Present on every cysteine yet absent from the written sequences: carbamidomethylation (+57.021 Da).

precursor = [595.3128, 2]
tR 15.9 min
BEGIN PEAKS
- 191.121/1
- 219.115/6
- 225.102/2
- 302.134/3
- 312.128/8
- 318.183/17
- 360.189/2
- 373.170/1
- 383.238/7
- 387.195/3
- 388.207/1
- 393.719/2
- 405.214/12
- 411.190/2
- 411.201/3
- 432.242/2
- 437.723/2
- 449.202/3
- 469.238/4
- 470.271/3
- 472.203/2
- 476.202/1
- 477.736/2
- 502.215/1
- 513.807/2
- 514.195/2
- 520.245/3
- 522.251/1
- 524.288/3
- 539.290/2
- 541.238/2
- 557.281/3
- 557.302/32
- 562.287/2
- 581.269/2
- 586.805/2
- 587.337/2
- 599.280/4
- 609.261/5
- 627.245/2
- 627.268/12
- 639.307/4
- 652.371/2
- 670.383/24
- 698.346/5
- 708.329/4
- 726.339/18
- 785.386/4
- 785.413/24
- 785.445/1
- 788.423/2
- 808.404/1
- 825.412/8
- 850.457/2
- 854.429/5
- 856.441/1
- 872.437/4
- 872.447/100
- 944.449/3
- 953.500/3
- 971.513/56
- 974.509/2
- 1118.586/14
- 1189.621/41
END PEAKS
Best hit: AFVSDISSHVK
Estimated confidence: 0.99
Mods: none | Monoisotopic mass: 1188.6139 Da | Intensity explained: 75% | Bond coverage: 9 of 10 | Neutral mass: 1188.611 Da | Specificity: one end was not made by the enzyme
Assignments:
- y3, 383.238
- y4, 470.271
- y5, 557.302
- y6, 670.383
- y7, 785.413
- y8, 872.447
- y9, 971.513
- y10, 1118.586
- b2, 219.115
- b3, 318.183
- b4, 405.214
- b5, 520.245
- b9, 944.449
- y5-H2O, 539.290
- y6-H2O, 652.371
- y8-H2O, 854.429
- y9-H2O, 953.500
- a2, 191.121
- precursor-NH3++, 586.805
- precursor, 1189.621
- int. VSD, 302.134
- int. SSH, 312.128
- int. SSHV, 411.201
- int. FVSD, 449.202

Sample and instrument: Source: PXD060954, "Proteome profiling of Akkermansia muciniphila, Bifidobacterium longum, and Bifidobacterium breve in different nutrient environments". organism=Akkermansia muciniphila ATCC BAA-835. Sample conditions: strain: ATCC BAA-835; treatment: monoculture; medium: BHI base medium; material: cell pellet; time: 24 h. Digest: trypsin. MS/MS acquired on timsTOF Pro.